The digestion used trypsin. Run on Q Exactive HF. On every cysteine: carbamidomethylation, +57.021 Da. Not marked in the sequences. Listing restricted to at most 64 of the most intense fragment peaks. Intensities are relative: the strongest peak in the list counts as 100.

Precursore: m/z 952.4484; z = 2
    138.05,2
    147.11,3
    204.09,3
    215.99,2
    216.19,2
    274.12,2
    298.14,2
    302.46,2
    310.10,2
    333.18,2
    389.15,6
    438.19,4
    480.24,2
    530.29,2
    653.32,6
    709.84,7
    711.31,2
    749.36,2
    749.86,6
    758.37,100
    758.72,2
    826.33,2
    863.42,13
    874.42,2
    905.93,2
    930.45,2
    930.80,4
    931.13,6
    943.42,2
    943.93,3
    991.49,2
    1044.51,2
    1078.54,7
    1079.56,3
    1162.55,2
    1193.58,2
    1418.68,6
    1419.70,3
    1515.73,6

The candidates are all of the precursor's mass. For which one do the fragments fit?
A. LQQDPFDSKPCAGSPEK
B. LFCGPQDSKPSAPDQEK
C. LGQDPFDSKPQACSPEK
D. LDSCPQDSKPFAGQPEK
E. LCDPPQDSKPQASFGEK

Option E, LCDPPQDSKPQASFGEK.

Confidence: very high, 99%
Matched peaks:
y1: 147.11
y3: 333.18
y4: 480.24
y8: 863.42
y10: 1078.54
y11: 1193.58
y13: 1418.68
y13++: 709.84
y14: 1515.73
y14++: 758.37
b2: 274.12
b3: 389.15
b6: 711.31
b7: 826.33
y14-H2O++: 749.36
y14-NH3++: 749.86
p-H2O++: 943.42
p-NH3++: 943.93
int DPPQ: 438.19
int PPQDSK: 653.32